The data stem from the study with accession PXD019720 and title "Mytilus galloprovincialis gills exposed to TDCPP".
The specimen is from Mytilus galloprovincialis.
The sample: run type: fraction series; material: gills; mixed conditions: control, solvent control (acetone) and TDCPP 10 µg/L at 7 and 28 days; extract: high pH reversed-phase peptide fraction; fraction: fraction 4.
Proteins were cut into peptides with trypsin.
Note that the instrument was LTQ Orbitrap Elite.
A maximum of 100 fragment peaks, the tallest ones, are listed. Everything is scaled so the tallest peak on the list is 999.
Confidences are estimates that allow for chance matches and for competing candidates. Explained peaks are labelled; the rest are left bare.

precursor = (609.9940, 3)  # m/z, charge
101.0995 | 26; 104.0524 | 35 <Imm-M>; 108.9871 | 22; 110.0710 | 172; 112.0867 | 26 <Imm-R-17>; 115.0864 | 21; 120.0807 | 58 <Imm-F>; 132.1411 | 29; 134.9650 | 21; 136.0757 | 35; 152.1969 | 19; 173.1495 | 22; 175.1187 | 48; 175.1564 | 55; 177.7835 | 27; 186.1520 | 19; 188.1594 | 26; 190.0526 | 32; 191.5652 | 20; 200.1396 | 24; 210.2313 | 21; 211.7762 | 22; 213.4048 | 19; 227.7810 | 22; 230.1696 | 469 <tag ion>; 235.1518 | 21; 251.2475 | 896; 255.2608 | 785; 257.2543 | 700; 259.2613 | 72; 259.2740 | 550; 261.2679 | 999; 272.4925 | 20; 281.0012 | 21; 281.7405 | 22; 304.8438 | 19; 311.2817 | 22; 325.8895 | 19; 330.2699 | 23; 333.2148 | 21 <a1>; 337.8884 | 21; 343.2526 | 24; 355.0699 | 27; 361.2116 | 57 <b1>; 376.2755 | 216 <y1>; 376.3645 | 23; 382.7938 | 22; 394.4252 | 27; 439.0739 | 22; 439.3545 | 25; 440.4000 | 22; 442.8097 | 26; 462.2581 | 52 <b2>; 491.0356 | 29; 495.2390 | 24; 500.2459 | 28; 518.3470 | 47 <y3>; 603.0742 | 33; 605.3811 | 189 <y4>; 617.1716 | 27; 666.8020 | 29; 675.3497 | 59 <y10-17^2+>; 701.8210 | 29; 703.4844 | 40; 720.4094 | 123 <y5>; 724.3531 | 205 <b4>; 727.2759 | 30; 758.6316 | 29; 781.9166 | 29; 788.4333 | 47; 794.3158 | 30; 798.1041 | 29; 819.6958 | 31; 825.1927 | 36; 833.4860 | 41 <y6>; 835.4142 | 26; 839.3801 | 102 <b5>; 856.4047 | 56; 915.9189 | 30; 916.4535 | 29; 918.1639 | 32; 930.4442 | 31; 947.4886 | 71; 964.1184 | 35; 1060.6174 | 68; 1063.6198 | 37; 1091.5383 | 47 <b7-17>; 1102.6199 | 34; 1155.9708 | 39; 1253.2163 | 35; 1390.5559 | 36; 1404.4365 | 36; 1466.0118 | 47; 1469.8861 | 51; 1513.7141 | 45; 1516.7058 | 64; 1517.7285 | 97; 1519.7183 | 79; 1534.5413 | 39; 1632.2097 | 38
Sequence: [TMT6plex]-MTFDDRIDSAAK[TMT6plex]
Posterior probability: 0.90
Modifications: a TMT 6/10/11-plex tag on the N-terminus and a TMT 6/10/11-plex tag on K12
Calculated monoisotopic mass: 1826.9602 Da
Precursor error: -0.0 ppm
Explained intensity: 21%
Bonds covered: 9 of 11
Protein: WD repeat-containing protein 63 (MGAL_10B057139, A0A8B6FPZ4)
Taxon: Mytilus galloprovincialis